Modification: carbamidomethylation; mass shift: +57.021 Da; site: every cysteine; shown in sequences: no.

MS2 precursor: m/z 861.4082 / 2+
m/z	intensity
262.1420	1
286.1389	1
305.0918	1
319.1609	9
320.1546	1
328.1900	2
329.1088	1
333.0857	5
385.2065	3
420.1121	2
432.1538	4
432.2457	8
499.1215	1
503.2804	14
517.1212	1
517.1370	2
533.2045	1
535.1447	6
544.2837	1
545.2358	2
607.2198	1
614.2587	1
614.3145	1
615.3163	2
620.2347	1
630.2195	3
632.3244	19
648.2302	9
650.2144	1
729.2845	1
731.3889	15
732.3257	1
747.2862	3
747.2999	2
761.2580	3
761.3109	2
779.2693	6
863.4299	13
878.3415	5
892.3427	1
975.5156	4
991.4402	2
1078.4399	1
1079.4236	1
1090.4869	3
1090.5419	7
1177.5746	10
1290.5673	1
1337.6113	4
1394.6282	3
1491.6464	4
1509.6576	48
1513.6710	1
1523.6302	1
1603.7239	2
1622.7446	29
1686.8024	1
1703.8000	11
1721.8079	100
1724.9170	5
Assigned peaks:
ion	m/z
y2 +DK	262.1420
y3 +G	319.1609
y4 +L	432.2457
y5 +A	503.2804
y6 +E	632.3244
y7 +V	731.3889
y9 +LM	975.5156
y10 +D	1090.5419
y11 +S	1177.5746
y12 +C	1337.6113
y13 +G	1394.6282
y14 +N[Deamidated]	1509.6576
y15 +I	1622.7446
b3 +VIN[Deamidated]	328.1900
b4 +G	385.2065
b5 +C	545.2358
b7 +SD	747.2999
b10 +LMV	1090.4869
b12 +EA	1290.5673
y6-H2O	614.3145
y14-H2O	1491.6464
b6-H2O	614.2587
b7-H2O	729.2845
prec	1721.8079
internal IN[Deamidated]G	286.1389
internal GCS	305.0918
internal N[Deamidated]GC	333.0857
Likeliest peptide: VIN[Deamidated]GCSDLMVEALGDK 98%
PTMs: deamidation on N3
Elemental formula: C71H120N18O27S2
Protein: Endoribonuclease L-PSP (CCNA_02241, A0A0H3CA66)
Taxon: Caulobacter vibrioides
Residues the ladder does not order: L8-M9, D15-K16

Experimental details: Sample source (organism): Caulobacter vibrioides NA1000. Conditions of this sample: strain: NA1000; material: whole cells. The proteins had been digested by trypsin. The measurements were made on timsTOF Pro.